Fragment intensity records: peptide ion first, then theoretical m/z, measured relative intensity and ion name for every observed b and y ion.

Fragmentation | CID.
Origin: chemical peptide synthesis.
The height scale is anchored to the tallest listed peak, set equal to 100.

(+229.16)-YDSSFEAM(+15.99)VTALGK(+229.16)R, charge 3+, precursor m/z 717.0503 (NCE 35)
[508.260, 100] = b2
[595.292, 50] = b3
[596.358, 50] = y9++
[682.325, 50] = b4
[702.482, 50] = y4
[821.445, 50] = y13++

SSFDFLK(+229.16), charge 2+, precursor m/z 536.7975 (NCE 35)
[175.071, 2] = b2
[322.140, 2] = b3
[376.276, 100] = y1
[437.167, 15] = b4
[449.765, 30] = y5++
[489.360, 78] = y2
[584.235, 33] = b5
[636.428, 22] = y3
[697.319, 43] = b6
[751.455, 14] = y4
[898.524, 2] = y5

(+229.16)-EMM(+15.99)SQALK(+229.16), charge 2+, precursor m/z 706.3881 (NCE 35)
[376.276, 100] = y1
[489.360, 33] = y2
[560.397, 33] = y3
[688.456, 67] = y4
[775.488, 33] = y5
[1036.500, 67] = b7
[1053.563, 33] = y7

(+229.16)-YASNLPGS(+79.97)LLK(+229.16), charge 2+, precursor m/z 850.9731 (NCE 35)
[376.276, 37] = y1
[393.234, 10] = b1
[462.262, 1] = y6++
[464.271, 13] = b2
[489.360, 12] = y2
[518.804, 1] = y7++
[551.303, 9] = b3
[575.825, 2] = y8++
[602.444, 30] = y3
[619.341, 4] = y9++
[654.860, 2] = y10++
[665.346, 24] = b4
[769.442, 10] = y4
[778.430, 100] = b5
[826.464, 26] = y5
[875.482, 3] = b6
[923.516, 45] = y6
[932.504, 5] = b7
[1036.600, 6] = y7
[1099.502, 1] = b8
[1150.643, 4] = y8
[1212.586, 3] = b9
[1237.675, 5] = y9
[1308.713, 4] = y10
[1325.670, 15] = b10

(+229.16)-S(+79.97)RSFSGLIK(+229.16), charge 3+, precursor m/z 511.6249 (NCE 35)
[245.184, 4] = y2++
[277.138, 4] = b2++
[330.236, 3] = y4++
[373.752, 2] = y5++
[376.276, 38] = y1
[394.189, 2] = b4++
[397.169, 3] = b1
[437.705, 6] = b5++
[447.287, 11] = y6++
[466.215, 8] = b6++
[489.360, 100] = y2
[490.803, 27] = y7++
[522.758, 44] = b7++
[568.853, 17] = y8++
[579.299, 44] = b8++
[602.444, 17] = y3
[640.302, 43] = b3
[659.465, 36] = y4
[746.497, 29] = y5
[787.370, 2] = b4
[893.566, 9] = y6
[931.424, 2] = b6
[980.598, 5] = y7
[1044.508, 2] = b7

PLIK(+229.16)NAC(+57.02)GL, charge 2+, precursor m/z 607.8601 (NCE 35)
[211.144, 17] = b2
[324.228, 9] = b3
[341.247, 7] = b4++
[349.154, 39] = y3
[398.268, 8] = b5++
[420.191, 17] = y4
[433.787, 23] = b6++
[446.250, 2] = y6++
[502.792, 22] = y7++
[513.802, 41] = b7++
[534.234, 59] = y5
[542.313, 100] = b8++
[559.334, 18] = y8++
[681.486, 64] = b4
[795.529, 30] = b5
[866.566, 62] = b6
[891.492, 47] = y6
[1004.576, 30] = y7
[1083.618, 2] = b8
[1117.660, 2] = y8

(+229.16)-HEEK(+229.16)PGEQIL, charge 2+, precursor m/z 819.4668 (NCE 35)
[367.229, 9] = b1
[496.272, 10] = b2
[540.316, 1] = b5++
[568.827, 5] = b6++
[625.314, 17] = b3
[633.348, 31] = b7++
[656.361, 17] = y6
[697.377, 100] = b8++
[753.919, 86] = b9++
[982.572, 26] = b4
[1013.619, 16] = y7
[1136.646, 1] = b6
[1142.662, 11] = y8
[1265.689, 3] = b7
[1271.704, 11] = y9